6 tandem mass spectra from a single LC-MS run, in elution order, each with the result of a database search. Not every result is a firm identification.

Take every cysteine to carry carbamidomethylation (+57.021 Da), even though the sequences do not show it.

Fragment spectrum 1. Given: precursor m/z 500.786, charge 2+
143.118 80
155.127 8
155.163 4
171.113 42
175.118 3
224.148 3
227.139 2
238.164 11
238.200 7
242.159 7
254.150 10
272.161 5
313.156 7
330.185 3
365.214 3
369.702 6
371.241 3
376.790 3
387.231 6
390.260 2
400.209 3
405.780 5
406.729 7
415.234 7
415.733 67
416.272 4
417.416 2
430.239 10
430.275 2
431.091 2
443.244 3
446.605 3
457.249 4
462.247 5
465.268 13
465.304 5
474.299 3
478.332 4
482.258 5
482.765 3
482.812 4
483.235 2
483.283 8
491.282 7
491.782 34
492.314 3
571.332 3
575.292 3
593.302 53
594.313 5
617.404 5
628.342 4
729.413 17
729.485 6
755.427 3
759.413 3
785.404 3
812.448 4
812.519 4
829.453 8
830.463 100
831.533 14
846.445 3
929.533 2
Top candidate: AVTK(+8.01)YTSSK(+8.01)
Est. probability: 99%
Competing matches: -
Order not fixed by the main ion series: T6-S7
Peaks accounted for:
143.118 80 a2
155.127 8 y1
155.163 4 ?
171.113 42 b2
175.118 3 ?
224.148 3 y2-H2O
227.139 2 ?
238.164 11 TK(+8.01) internal
238.200 7 ?
242.159 7 y2
254.150 10 b3-H2O
272.161 5 b3
313.156 7 ?
330.185 3 ?
365.214 3 y6++
369.702 6 ?
371.241 3 ?
376.790 3 ?
387.231 6 ?
390.260 2 b4-H2O
400.209 3 ?
405.780 5 ?
406.729 7 y7-H2O++
415.234 7 ?
415.733 67 y7++
416.272 4 ?
417.416 2 ?
430.239 10 y4
430.275 2 ?
431.091 2 ?
443.244 3 ?
446.605 3 ?
457.249 4 ?
462.247 5 ?
465.268 13 y8++
465.304 5 ?
474.299 3 ?
478.332 4 ?
482.258 5 ?
482.765 3 ?
482.812 4 ?
483.235 2 ?
483.283 8 ?
491.282 7 ?
491.782 34 p-H2O++
492.314 3 ?
571.332 3 b5
575.292 3 y5-H2O
593.302 53 y5
594.313 5 ?
617.404 5 ?
628.342 4 ?
729.413 17 y6
729.485 6 ?
755.427 3 ?
759.413 3 b7
785.404 3 ?
812.448 4 y7-H2O
812.519 4 ?
829.453 8 ?
830.463 100 y7
831.533 14 ?
846.445 3 b8
929.533 2 y8

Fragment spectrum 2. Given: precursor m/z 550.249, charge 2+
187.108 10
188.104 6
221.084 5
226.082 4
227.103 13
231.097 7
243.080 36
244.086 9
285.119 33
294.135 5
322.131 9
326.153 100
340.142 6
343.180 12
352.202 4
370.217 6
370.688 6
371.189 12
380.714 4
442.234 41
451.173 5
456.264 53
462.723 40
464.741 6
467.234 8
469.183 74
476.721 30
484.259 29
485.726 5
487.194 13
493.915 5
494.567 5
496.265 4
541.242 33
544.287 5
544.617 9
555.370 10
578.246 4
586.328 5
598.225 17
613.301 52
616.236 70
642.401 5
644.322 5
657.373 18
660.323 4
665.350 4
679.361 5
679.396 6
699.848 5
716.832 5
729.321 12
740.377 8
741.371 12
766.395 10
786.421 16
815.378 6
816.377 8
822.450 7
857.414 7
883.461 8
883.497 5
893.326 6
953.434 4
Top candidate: unidentified

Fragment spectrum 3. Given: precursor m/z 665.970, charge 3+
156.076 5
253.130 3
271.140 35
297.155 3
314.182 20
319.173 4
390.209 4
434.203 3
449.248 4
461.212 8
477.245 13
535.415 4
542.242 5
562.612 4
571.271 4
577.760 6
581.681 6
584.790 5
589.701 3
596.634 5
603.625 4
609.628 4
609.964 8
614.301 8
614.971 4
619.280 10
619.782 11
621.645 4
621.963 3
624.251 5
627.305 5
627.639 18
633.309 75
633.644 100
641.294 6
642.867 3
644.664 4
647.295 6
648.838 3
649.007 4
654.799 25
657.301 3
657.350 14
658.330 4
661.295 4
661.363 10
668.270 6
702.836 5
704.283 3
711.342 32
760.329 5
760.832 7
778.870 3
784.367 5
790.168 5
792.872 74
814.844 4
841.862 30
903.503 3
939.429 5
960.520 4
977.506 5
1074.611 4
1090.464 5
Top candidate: none found

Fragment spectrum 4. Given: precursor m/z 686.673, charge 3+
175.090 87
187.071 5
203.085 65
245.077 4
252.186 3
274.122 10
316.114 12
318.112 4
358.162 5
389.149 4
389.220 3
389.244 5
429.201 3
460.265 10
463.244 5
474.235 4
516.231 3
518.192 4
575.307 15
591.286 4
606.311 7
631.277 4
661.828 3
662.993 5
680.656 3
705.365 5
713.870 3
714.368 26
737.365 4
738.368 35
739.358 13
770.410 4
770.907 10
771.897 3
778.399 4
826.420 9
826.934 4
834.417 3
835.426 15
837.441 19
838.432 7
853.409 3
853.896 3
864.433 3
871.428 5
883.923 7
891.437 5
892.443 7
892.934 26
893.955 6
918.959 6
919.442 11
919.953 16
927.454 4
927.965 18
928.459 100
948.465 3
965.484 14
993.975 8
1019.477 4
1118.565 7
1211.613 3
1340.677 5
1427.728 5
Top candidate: unknown

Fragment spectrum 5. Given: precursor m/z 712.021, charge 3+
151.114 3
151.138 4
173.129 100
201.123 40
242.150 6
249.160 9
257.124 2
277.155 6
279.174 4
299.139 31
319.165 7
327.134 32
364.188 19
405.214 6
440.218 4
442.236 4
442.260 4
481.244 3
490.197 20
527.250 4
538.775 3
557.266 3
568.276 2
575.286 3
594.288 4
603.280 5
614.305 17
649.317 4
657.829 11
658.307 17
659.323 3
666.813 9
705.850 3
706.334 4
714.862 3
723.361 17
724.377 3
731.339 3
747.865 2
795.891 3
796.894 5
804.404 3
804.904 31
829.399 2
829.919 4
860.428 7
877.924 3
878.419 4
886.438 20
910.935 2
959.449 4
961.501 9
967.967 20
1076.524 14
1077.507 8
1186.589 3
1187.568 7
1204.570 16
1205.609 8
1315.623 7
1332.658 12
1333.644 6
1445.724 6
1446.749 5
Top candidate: no confident match

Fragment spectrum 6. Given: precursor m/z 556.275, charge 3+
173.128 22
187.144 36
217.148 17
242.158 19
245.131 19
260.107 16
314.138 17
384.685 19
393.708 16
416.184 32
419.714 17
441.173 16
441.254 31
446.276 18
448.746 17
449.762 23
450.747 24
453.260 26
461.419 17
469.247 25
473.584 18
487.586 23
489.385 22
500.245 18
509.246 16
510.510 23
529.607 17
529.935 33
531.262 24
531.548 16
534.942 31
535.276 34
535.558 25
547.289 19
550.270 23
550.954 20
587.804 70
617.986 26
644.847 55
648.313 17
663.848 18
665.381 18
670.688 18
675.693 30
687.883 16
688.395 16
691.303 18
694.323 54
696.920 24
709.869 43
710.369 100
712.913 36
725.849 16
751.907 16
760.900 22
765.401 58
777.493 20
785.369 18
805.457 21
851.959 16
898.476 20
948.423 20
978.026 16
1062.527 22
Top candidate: M(+15.99)TMLLLYHSTMSSK(+8.01)
Est. probability: 50%
Competing matches: MTM(+15.99)LLLYHSTMSSK(+8.01) (prob. 10%)
Peaks accounted for for the leading candidate:
173.128 22 ?
187.144 36 ?
217.148 17 ?
242.158 19 y2
245.131 19 ?
260.107 16 ?
314.138 17 ?
384.685 19 ?
393.708 16 ?
416.184 32 ?
419.714 17 ?
441.173 16 ?
441.254 31 ?
446.276 18 ?
448.746 17 ?
449.762 23 ?
450.747 24 ?
453.260 26 ?
461.419 17 ?
469.247 25 ?
473.584 18 ?
487.586 23 ?
489.385 22 ?
500.245 18 ?
509.246 16 ?
510.510 23 ?
529.607 17 ?
529.935 33 ?
531.262 24 y9++
531.548 16 ?
534.942 31 p-CH4SO+++
535.276 34 p-CH4SO+++ isotope
535.558 25 ?
547.289 19 ?
550.270 23 p-H2O+++
550.954 20 ?
587.804 70 y10++
617.986 26 ?
644.847 55 ?
648.313 17 y6
663.848 18 ?
665.381 18 ?
670.688 18 ?
675.693 30 ?
687.883 16 ?
688.395 16 ?
691.303 18 ?
694.323 54 ?
696.920 24 ?
709.869 43 y12++
710.369 100 ?
712.913 36 ?
725.849 16 ?
751.907 16 ?
760.900 22 ?
765.401 58 ?
777.493 20 ?
785.369 18 y7
805.457 21 ?
851.959 16 ?
898.476 20 ?
948.423 20 y8
978.026 16 ?
1062.527 22 ?

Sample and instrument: Organism of origin: Homo sapiens. Sample conditions: treatment: vehicle (DMSO). The proteins were cleaved with trypsin. Recorded with HCD fragmentation (instrument: Orbitrap Fusion Lumos).